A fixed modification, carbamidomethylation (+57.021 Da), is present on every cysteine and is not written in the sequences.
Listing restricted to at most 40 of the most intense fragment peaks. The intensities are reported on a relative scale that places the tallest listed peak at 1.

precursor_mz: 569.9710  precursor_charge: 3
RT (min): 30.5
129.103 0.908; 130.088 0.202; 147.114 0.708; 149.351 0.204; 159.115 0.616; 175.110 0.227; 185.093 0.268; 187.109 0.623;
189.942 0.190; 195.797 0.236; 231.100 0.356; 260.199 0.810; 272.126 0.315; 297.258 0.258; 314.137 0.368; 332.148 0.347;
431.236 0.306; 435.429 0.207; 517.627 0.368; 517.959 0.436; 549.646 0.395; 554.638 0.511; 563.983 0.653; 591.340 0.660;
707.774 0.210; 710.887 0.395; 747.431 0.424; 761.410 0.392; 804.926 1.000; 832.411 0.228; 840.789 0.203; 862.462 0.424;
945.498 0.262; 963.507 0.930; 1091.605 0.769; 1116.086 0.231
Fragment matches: y_1 +K at 147.114; y_2 +L at 260.199; y_5 +TTE at 591.340; y_7 +GV at 747.431; y_8 +D at 862.462; y_9 +T at 963.507; y_10 +K at 1091.605; y_13 2+ +TEV at 710.887; y_14 2+ +T at 761.410; y_15 2+ +S at 804.926; b_2 +VS at 187.109; y_1-H2O at 129.103; y_1-NH3 at 130.088; y_9-H2O at 945.498; a_2 at 159.115; int(TE) at 231.100; int(DGV) at 272.126; int(TTE-H2O) at 314.137; int(TTE) at 332.148
Best hit: VSTTEVKTDGVTTELK (confidence 99%)
Mods: none; Chemical formula: C72H126N18O29; Calculated monoisotopic mass: 1706.8938 Da; Precursor mass error: -1.5 ppm; Share of listed intensity explained: 67%; Backbone bonds with an ion: 10 of 15; Protein: SWI/SNF-related matrix-associated actin-dependent regulator of chromatin subfamily E member 1-like isoform X1 (LOC113500358, A0A7E5W8B8); Position in protein: 422-437; Taxon: Trichoplusia ni

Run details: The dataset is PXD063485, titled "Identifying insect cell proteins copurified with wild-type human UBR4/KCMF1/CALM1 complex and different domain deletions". Sample source (organism): Trichoplusia ni. Conditions of this sample: strain: High Five cells; material: purified recombinant human UBR4/KCMF1/CALM1 complex with copurified insect proteins; extract: HisTrap affinity and size-exclusion purification. The proteins were cleaved with trypsin. Fragmentation was carried out by HCD, with Orbitrap Exploris 480 as the instrument.